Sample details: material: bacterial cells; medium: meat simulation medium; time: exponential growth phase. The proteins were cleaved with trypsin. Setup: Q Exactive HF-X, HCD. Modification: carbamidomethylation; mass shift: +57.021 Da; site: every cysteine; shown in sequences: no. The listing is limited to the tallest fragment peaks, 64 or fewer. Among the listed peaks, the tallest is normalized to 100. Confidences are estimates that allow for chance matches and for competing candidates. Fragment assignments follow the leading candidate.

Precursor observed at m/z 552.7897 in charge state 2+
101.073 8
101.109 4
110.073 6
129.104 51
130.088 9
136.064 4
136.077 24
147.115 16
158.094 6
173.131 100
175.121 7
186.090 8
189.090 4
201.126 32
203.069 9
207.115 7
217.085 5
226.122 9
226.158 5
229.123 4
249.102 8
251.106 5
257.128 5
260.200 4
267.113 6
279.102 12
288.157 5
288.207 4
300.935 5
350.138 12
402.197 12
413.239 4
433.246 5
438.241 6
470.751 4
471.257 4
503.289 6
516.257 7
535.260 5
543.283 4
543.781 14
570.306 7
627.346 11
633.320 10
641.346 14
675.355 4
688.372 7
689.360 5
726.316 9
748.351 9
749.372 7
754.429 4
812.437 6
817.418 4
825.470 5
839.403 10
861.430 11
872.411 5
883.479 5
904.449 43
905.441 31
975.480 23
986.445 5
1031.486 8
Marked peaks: 147.115 y1; 260.200 y2; 503.289 y4; 688.372 y6; 817.418 y7; 904.449 y8; 201.126 b2; 288.157 b3; 129.104 y1-18; 130.088 y1-17; 173.131 a2; 543.781 precursor-18^2; 101.109 imm K
Shortlist:
* TVSEANNELK | confident
PTMs: none
Calculated mass: 1103.5459 Da
Share of listed intensity explained: 42%
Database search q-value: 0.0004
Protein: L,D-transpeptidase family protein (RAK27_03105, A0AAW9JY63)
Species: Carnobacterium maltaromaticum
Order not fixed by the main ion series: T1-V2, A5-N6, N7-E8